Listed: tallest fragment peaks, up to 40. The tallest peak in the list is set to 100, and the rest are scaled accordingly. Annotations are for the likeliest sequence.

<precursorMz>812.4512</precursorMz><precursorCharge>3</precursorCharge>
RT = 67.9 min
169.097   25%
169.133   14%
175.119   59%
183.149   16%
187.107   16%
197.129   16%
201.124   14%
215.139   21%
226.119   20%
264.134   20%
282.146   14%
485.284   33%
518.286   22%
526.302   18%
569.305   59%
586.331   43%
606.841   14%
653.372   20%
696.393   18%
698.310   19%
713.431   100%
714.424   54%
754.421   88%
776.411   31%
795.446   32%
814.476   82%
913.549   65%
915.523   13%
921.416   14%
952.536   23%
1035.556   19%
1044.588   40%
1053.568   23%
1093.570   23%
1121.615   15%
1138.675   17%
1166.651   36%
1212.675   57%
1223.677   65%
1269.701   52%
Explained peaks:
  713.43 y(7)
  754.42 b(8)
  814.48 y(8)
  913.55 y(9)
  1223.68 b(13)
  175.12 y(1)
  1212.68 y(12)
  1269.70 y(13)
  1044.59 y(10)
  1166.65 b(12)
  169.10 int(PA)
  1053.57 b(11)
  518.29 b(11)-H2O²⁺
  215.14 int(TL)
  226.12 int(GPA)
  1035.56 b(11)-H2O
  696.39 b(15)²⁺
  197.13 int(TL-H2O)
  201.12 int(VT)
  606.84 y(12)²⁺
Best hit: RPASTAGLPTTLGPAMVTPGVATIR - highly likely, 90%
Modified residues: none
Elemental formula: C106H183N31O32S
Monoisotopic mass: 2434.3366 Da
Explained intensity: 63%
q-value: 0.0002
From protein: Protein MTSS 1 (Mtss1, Q8R1S4)
Taxon: Mus musculus
Order not shown by the fragments: R1-L8, P9-T11, P14-A15, P19-I24

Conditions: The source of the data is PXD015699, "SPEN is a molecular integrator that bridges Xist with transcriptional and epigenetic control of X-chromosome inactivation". The specimen is from Mus musculus. The sample: material: nuclear extract; extract: GFP-trap immunoprecipitate. Proteolysis: trypsin. Note that the data were acquired on Q Exactive HF-X with HCD fragmentation.